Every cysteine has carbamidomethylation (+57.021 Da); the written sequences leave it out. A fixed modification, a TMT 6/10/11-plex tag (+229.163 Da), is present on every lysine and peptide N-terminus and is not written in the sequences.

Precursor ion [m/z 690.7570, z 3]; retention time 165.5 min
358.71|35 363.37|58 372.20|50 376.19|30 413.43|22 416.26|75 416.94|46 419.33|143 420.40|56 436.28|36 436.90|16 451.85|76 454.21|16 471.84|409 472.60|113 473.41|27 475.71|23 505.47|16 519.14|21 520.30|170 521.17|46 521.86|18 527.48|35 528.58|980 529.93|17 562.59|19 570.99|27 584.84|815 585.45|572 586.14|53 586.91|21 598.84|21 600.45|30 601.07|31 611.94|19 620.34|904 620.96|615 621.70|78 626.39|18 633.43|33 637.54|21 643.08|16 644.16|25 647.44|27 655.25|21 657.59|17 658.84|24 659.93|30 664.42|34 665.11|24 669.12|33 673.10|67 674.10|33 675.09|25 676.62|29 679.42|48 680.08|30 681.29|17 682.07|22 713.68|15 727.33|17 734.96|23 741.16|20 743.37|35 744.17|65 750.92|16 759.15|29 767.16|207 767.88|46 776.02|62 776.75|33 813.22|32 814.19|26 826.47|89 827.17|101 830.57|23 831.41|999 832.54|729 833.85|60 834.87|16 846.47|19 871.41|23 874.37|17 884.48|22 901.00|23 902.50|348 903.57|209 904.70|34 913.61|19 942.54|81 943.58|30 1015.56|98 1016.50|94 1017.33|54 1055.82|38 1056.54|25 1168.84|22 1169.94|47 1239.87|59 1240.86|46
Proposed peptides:
#1 LVTTVQALIAPTITPFR (prob. 0.99)
PTMs: only the fixed ones
Formula: C94[13C]4H165N22[15N]O25
Theoretical neutral mass: 2069.2452 Da
Precursor mass error: +1.9 ppm
Species: Paratrimastix pyriformis
Neutral mass: 2069.249 Da
Peaks accounted for: 419.33 -> y3 +PFR; 520.30 -> y4 +T; 633.43 -> y5 +I; 831.41 -> y7 +PT; 902.50 -> y8 +A; 451.85 -> y8++; 1015.56 -> y9 +I; 600.45 -> y11++ +AL; 664.42 -> y12++ +Q; 743.37 -> b5; 942.54 -> b7 +QA; 471.84 -> b7++; 528.58 -> b8++ +L; 1168.84 -> b9 +I; 584.84 -> b9++; 1239.87 -> b10 +A; 620.34 -> b10++; 826.47 -> b14++; 767.16 -> b13-H2O++; 420.40 -> y3 13C; 521.17 -> y4 13C; 903.57 -> y8 13C; 943.58 -> b7 13C; 1240.86 -> b10 13C

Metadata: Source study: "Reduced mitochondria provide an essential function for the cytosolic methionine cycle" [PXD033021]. This sample is of Paratrimastix pyriformis origin. Experimental condition: material: cells; tmt channels: differential centrifugation subcellular fractions (LOPIT). Cleaved with trypsin. The instrument was Orbitrap Fusion, and the fragmentation method was CID. MS2 resolution: low (0.5 m/z tolerance).